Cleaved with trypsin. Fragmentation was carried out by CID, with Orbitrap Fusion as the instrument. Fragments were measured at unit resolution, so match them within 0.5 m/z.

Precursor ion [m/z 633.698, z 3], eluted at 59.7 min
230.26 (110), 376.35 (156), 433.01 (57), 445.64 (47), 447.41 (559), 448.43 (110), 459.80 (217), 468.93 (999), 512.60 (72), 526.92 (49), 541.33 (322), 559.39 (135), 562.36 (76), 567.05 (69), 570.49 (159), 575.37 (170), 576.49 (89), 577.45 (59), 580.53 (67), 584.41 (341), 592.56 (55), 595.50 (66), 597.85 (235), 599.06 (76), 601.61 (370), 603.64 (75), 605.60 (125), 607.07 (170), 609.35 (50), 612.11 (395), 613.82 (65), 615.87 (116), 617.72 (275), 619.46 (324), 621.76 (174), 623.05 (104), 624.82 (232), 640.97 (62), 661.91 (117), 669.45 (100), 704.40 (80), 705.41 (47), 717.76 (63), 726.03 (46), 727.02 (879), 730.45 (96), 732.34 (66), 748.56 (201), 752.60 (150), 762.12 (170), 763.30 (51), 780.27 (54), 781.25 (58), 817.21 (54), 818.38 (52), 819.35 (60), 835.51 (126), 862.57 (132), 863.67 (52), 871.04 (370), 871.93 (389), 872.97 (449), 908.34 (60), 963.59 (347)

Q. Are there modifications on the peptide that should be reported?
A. Yes, this peptide carries a TMT 6/10/11-plex tag on the N-terminus, a TMT 6/10/11-plex tag on K2 and a TMT 6/10/11-plex tag on K12.

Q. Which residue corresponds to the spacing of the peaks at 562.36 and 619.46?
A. The separation is 57.10, consistent with glycine (G) at residue mass 57.02.

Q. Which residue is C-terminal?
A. Lysine [K].

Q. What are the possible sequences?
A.
- [TMT6plex]-FK[TMT6plex]SDSGSLGDAK[TMT6plex], 0.99

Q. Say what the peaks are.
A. 376.35 (y1+) | 447.41 (y2+) | 448.43 (y2+ iso1) | 468.93 (b4++) | 512.60 (b5++) | 562.36 (y3+) | 584.41 (b7++) | 619.46 (y4+) | 640.97 (b8++) | 669.45 (b9++) | 727.02 (b10++) | 762.12 (y11++) | 963.59 (y8+)

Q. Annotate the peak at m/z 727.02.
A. m/z 727.02 is due to b10++, that is, the first 10 residues (FKSDSGSLGD), charge 2+.

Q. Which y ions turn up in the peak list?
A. y1, y2, y3, y4, y8 and y11.